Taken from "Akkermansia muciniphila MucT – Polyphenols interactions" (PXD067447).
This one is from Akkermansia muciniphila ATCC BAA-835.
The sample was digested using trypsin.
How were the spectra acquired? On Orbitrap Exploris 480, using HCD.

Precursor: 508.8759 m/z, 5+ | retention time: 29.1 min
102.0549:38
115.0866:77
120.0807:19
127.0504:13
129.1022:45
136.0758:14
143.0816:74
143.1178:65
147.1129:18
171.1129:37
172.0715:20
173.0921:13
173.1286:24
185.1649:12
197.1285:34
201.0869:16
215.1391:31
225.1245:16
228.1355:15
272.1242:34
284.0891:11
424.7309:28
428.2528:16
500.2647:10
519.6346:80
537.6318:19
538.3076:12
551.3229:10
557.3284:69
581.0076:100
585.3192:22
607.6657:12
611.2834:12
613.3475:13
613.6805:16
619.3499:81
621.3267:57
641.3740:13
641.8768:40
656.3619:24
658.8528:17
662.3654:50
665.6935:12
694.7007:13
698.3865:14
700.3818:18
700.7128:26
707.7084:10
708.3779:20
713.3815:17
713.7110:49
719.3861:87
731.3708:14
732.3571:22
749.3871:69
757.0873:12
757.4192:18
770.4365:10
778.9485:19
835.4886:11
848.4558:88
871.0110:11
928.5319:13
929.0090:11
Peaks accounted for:
* 147.1129 = y1 +K
* 778.9485 = y13 2+
* 519.6346 = y13 3+
* 835.4886 = y14 2+ +L
* 557.3284 = y14 3+
* 871.0110 = y15 2+ +A
* 581.0076 = y15 3+
* 619.3499 = y16 3+ +D
* 662.3654 = y17 3+ +E
* 700.3818 = y18 3+ +N
* 719.3861 = y19 3+ +G
* 757.0873 = y20 3+ +L
* 143.0816 = b2 +AA
* 272.1242 = b3 +E
* 129.1022 = y1-H2O
* 173.0921 = y3-NH3 2+
* 770.4365 = y13-NH3 2+
* 115.0866 = a2
* 143.1178 = int(LG-CO)
* 171.1129 = int(LG)
* 172.0715 = int(GN)
* 201.0869 = int(AE)
* 228.1355 = int(LN)
* 102.0549 = imm. E
* 700.7128 = y18 3+ isotope
* 757.4192 = y20 3+ isotope
Leading candidate: AAELGNEDALANVERVREKLNTK [fairly confident]
Calculated mass: 2539.3354 Da | Precursor mass error: +3.0 ppm | Matched intensity: 55% | Backbone bonds with an ion: 10 of 22 | Source protein: Sel1 domain protein repeat-containing protein (Amuc_2163, B2UPU2) | Protein positions: 896-918 | Observed mass: 2539.343 Da